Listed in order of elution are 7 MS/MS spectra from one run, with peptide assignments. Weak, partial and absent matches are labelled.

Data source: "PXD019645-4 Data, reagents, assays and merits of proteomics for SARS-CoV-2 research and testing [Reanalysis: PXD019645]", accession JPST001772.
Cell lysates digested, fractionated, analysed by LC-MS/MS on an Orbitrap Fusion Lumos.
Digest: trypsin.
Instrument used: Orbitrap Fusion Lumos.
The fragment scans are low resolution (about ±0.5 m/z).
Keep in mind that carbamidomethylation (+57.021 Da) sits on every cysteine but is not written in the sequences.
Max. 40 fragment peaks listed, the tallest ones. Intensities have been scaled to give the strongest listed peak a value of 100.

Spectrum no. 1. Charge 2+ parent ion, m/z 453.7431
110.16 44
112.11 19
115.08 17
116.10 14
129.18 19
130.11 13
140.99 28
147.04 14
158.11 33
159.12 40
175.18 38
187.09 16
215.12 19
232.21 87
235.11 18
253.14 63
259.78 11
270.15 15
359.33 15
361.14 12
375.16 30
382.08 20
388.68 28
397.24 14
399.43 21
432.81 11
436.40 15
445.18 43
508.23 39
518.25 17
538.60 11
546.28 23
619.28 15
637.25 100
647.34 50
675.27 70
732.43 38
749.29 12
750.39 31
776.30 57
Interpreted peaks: 175.18 -> y1 +R, 232.21 -> y2 +G, 361.14 -> y3 +E, 508.23 -> y4 +F, 637.25 -> y5 +E, 397.24 -> y6++ +R, 270.15 -> b2 +LR, 399.43 -> b3 +E, 546.28 -> b4 +F, 675.27 -> b5 +E, 732.43 -> b6 +G, 215.12 -> y2-NH3, 619.28 -> y5-H2O, 253.14 -> b2-NH3, 382.08 -> b3-NH3, 445.18 -> p-H2O++
Call: LREFEGR
Confidence in the match: probable
Other candidates: n/a
Calculated monoisotopic mass: 905.4719 Da
Precursor mass error: -0.3 ppm
Precursor neutral mass: 905.472 Da
Order taken from the database: none

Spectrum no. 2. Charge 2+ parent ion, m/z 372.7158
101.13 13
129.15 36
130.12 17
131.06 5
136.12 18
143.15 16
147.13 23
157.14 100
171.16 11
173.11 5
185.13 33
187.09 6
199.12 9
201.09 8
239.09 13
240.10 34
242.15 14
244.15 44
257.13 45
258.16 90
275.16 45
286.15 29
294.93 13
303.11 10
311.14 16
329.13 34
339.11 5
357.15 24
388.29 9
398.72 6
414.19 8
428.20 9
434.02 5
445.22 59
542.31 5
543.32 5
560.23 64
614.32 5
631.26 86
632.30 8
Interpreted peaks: 147.13 -> y1 +K, 275.16 -> y2 +Q, 388.29 -> y3 +L, 445.22 -> y4 +G, 560.23 -> y5 +D, 631.26 -> y6 +A, 185.13 -> b2 +LA, 357.15 -> b4 +DG, 129.15 -> y1-H2O, 257.13 -> y2-H2O, 258.16 -> y2-NH3, 428.20 -> y4-NH3, 542.31 -> y5-H2O, 614.32 -> y6-NH3, 339.11 -> b4-H2O, 157.14 -> a2, 632.30 -> y6 isotope
Call: LADGLQK
Confidence in the match: confident
Other candidates: n/a
Calculated monoisotopic mass: 743.4178 Da
Precursor mass error: -0.9 ppm
Precursor neutral mass: 743.417 Da
Order taken from the database: none

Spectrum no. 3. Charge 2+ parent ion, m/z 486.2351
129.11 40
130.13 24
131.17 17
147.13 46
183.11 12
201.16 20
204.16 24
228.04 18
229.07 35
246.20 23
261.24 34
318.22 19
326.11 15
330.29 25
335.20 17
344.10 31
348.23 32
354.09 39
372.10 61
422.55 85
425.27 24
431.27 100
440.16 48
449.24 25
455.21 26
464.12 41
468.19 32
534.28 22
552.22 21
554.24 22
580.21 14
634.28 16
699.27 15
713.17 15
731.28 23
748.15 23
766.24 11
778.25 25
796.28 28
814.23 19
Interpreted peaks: none
Call: no reliable match
Precursor neutral mass: 970.456 Da

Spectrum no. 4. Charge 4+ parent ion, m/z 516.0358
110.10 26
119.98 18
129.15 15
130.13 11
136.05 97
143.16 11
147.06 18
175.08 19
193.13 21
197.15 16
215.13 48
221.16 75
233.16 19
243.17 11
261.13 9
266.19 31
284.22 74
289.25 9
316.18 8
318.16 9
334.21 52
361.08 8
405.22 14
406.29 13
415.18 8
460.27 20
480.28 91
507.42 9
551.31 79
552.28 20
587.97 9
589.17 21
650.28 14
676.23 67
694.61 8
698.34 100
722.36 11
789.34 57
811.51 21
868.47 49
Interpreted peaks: none
Call: not identified
Precursor neutral mass: 2060.114 Da

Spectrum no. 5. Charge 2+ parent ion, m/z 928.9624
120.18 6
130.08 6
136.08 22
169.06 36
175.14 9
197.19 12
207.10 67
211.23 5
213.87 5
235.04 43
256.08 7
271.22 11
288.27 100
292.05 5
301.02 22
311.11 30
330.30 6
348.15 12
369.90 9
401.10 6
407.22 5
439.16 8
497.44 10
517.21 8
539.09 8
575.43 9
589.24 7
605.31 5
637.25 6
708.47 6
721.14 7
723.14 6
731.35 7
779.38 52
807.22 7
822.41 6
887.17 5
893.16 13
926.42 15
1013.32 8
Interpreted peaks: none
Call: no confident match
Precursor neutral mass: 1855.910 Da

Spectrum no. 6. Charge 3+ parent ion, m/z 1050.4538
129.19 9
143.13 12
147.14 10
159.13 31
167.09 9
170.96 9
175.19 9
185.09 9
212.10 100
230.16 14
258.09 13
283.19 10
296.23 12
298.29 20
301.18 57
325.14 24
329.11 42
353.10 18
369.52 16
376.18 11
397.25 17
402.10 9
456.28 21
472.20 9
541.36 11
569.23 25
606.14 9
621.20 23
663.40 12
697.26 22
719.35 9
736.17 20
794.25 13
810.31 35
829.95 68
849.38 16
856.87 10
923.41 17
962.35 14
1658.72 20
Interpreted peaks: none
Call: no confident match
Precursor neutral mass: 3148.340 Da

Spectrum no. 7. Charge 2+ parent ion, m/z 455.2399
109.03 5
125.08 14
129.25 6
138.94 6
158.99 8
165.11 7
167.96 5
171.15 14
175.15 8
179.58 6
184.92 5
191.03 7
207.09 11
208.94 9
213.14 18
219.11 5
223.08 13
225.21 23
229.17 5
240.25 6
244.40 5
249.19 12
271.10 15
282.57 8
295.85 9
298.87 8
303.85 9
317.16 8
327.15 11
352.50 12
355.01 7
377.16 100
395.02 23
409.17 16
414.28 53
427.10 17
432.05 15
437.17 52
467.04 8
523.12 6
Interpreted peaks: none
Call: unknown
Precursor neutral mass: 908.465 Da